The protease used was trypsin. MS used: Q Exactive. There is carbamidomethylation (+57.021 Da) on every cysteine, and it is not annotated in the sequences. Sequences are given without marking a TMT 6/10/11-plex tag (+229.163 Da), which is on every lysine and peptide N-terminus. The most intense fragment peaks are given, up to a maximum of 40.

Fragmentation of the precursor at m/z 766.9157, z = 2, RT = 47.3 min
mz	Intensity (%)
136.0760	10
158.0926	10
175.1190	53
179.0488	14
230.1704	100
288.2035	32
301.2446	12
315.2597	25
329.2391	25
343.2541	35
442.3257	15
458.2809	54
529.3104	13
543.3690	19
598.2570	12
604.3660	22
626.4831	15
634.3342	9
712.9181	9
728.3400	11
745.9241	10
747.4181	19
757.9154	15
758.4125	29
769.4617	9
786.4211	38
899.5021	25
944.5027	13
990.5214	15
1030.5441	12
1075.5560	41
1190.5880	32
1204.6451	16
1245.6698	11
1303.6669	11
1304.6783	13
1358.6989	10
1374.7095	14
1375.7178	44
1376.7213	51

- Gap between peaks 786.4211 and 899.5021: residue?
  They sit 113.0810 apart, and that matches leucine or isoleucine (L/I) (residue mass 113.0841).

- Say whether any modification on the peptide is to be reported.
  No, there is none to report.

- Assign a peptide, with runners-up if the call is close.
  - IDAQEIMQSLR (very high)

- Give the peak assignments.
  cleaved tag = 230.1704; b2 = 458.2809; y1 = 175.1190; y9 = 1075.5560; b5 = 786.4211; b1 = 343.2541; y10 = 1190.5880; y2 = 288.2035; parent-NH3^2+ = 758.4125; b6 = 899.5021; a1 = 315.2597; y6 = 747.4181; parent-H2O^2+ = 757.9154; b7 = 1030.5441; y1-NH3 = 158.0926; y5 = 634.3342

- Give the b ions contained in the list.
  b1, b2, b5, b6 and b7.

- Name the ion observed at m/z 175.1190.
  m/z 175.1190 is identified as y1, representing the last residue (R), charge 1+.